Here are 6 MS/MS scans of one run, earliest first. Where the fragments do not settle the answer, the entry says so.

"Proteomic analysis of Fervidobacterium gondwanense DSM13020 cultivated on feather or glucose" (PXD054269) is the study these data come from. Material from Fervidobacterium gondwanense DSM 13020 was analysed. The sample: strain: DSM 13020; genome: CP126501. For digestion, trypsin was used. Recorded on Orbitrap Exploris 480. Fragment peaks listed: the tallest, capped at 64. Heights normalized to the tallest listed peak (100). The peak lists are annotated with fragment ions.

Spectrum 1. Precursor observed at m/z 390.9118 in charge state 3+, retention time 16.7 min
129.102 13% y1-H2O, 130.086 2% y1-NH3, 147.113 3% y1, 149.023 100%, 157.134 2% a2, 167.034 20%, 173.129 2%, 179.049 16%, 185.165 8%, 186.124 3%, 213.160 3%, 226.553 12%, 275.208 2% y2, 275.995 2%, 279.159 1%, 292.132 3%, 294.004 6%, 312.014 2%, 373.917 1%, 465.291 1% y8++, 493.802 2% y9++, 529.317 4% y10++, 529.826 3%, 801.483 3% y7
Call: LAGKGLENIKK
Match confidence: fairly confident
Modifications: none; Molecular formula: C52H95N15O15; Protein: Nucleoside-binding protein (SAMN02745226_00224, A0A1M7RVM2); Protein's organism: Fervidobacterium gondwanense; Measured neutral mass: 1169.714 Da; Residues whose order the peaks leave open: G5-I9

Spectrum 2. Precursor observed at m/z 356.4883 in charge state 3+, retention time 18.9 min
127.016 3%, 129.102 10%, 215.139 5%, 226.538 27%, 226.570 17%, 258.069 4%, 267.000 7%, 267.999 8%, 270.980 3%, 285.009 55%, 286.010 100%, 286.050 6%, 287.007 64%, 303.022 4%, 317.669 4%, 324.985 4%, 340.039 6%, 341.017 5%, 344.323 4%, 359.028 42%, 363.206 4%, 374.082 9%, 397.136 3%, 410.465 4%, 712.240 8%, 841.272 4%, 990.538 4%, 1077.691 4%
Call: no reliable match
Measured neutral mass: 1066.443 Da

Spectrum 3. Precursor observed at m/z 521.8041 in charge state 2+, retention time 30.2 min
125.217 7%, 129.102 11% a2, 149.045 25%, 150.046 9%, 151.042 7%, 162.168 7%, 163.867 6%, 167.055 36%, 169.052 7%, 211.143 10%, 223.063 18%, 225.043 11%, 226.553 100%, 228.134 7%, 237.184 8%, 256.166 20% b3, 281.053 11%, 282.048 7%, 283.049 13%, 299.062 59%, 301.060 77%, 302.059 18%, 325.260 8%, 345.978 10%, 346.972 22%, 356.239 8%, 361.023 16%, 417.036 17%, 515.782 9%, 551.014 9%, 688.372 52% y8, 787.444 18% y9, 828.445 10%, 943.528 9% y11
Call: VGVVGATGAVGR
Match confidence: leaning
Measured neutral mass: 1041.594 Da

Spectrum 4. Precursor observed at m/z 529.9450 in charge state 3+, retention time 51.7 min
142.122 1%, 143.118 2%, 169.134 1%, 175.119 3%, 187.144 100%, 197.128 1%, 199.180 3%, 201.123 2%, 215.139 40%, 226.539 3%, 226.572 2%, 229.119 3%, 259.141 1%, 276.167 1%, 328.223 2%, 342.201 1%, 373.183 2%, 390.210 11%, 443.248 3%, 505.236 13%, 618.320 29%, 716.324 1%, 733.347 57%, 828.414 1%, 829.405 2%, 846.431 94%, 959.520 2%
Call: no confident match
Measured neutral mass: 1586.813 Da
A peptide near this m/z would explain some peaks: TLLDIDNTR, charge 2, m/z 530.78; its peaks: y1 = 175.119 | b2 = 215.139 | y2 = 276.167 | b3 = 328.223 | y3 = 390.210 | b4 = 443.248 | y4 = 505.236 | y5 = 618.320 | y6 = 733.347 | y7 = 846.431 | y8 = 959.520

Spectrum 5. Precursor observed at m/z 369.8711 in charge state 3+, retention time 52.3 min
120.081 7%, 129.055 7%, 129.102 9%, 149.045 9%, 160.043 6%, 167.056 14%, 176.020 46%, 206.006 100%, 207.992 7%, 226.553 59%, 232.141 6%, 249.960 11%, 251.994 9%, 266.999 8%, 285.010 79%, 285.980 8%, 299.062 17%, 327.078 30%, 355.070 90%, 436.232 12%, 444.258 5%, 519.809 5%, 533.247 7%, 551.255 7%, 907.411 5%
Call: none found
Measured neutral mass: 1106.591 Da

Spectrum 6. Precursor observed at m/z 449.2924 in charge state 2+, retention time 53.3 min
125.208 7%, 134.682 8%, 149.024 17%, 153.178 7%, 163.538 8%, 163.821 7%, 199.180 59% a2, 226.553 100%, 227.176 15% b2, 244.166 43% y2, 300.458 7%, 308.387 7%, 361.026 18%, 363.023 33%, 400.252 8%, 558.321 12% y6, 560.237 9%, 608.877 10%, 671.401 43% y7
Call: LILSGGLPK
Match confidence: leaning
Measured neutral mass: 896.570 Da